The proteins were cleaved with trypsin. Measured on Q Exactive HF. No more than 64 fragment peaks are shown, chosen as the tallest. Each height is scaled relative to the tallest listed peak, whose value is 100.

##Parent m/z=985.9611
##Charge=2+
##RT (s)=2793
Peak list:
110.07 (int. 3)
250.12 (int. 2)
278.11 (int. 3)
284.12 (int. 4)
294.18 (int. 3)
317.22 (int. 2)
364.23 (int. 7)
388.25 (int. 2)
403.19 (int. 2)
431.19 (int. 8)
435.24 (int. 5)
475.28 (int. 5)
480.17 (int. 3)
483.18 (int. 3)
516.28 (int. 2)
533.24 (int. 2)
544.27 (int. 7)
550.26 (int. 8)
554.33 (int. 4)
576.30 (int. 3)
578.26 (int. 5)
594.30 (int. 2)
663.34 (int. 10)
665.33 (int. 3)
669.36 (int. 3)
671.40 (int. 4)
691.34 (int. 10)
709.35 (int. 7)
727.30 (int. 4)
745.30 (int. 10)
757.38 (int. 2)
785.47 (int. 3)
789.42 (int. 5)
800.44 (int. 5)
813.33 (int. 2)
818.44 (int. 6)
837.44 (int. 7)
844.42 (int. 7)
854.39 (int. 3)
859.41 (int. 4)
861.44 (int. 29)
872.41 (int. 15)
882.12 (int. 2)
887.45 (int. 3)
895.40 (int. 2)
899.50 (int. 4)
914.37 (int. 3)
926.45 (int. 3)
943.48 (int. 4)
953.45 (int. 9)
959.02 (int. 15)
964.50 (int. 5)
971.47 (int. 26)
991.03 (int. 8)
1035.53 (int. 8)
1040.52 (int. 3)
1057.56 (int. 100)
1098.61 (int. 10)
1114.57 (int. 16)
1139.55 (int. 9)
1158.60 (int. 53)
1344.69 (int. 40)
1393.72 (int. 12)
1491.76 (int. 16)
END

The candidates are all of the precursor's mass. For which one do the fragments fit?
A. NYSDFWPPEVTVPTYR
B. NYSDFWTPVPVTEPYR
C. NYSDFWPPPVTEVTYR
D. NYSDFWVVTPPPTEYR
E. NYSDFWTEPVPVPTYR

B = NYSDFWTPVPVTEPYR. Matched b and y ions: 7 for A, 11 for B, 7 for C, 7 for D and 8 for E.

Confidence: firm
Identified fragments: 250.12 a_2 | 278.11 b_2 | 294.18 int(PVP) | 435.24 y_3 | 480.17 b_4 | 665.33 y_5 | 813.33 b_6 | 844.42 y_7-17 | 861.44 y_7 | 914.37 b_7 | 943.48 y_8-17 | 1057.56 y_9 | 1158.60 y_10 | 1344.69 y_11 | 1491.76 y_12